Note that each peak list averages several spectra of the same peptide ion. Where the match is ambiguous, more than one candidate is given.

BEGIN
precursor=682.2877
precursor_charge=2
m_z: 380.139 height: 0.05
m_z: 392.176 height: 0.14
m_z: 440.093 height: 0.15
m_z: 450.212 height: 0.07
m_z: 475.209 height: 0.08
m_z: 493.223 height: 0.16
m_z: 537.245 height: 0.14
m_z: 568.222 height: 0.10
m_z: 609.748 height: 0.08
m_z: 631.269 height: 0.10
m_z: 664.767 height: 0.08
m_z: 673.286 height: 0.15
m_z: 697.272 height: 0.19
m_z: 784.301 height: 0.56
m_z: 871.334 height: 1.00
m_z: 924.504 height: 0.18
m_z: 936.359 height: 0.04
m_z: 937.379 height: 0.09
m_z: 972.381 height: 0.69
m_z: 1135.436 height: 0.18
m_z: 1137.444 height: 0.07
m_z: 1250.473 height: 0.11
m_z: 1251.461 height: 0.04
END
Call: LDYTSSC(+57.02)SSDTK
Conf.: very strong, 99%
Molecular formula: C54H86N14O25S | Matched intensity: 79% | Bond coverage: 8 of 11 | Order not fixed by the main ion series: S9-K12
Peak labels: 871.334 (y(8)), 972.381 (y(9)), 784.301 (y(7)), 697.272 (y(6)), 1135.436 (y(10)), 493.223 (b(4)), 392.176 (b(3)), 537.245 (y(5)), 1250.473 (y(11)), 568.222 (y(10)^2), 475.209 (b(4)-H2O), 450.212 (y(4)), 380.139 (internal-DYT), 1251.461 (y(11) 13C)

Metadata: This sample is of Zea mays origin. Precursor fragmentation: CID.